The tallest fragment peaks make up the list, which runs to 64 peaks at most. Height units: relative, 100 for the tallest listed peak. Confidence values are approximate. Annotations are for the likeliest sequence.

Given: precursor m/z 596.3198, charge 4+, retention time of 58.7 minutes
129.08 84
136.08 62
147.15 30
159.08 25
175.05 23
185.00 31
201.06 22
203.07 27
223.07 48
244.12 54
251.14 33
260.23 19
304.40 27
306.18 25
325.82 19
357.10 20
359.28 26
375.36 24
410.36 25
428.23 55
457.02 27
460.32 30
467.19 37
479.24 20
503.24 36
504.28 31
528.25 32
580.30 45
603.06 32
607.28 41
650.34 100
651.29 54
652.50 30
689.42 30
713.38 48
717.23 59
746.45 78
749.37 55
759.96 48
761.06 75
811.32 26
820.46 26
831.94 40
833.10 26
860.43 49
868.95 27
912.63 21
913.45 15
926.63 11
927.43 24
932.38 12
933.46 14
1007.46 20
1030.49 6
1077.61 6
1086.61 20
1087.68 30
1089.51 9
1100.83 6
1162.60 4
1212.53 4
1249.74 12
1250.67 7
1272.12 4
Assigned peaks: 175.05 y1+ | 467.19 y3+ | 580.30 y4+ | 717.23 y5+ | 359.28 y5++ | 1086.61 y9+ | 1249.74 y10+ | 689.42 y11++ | 831.94 y14++ | 749.37 y19+++ | 251.14 b2+ | 479.24 b4+ | 607.28 b5+ | 304.40 b5++ | 503.24 b9++ | 223.07 a2+ | 136.08 immonium Y | 1250.67 y10+ 13C
Ranking:
* HIEVQILGDKYGNVVHLYER, 0.99
Modified residues: none
Monoisotopic mass: 2381.2492 Da
Mass error: +0.4 ppm
Explained intensity: 31%
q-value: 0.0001
Precursor neutral mass: 2381.250 Da
Residues whose order the peaks leave open: E3-V4, L7-D9, G12-V15, Y18-E19

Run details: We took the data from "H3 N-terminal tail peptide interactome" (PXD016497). Source organism: Xenopus laevis. Conditions of this sample: material: egg extract; extract: biotinylated H3.3 N-terminal tail peptide pull-down, streptavidin beads. Digestion was done with trypsin. Note that the data were acquired on Orbitrap Fusion with HCD fragmentation. MS2 resolution: low (0.5 m/z tolerance).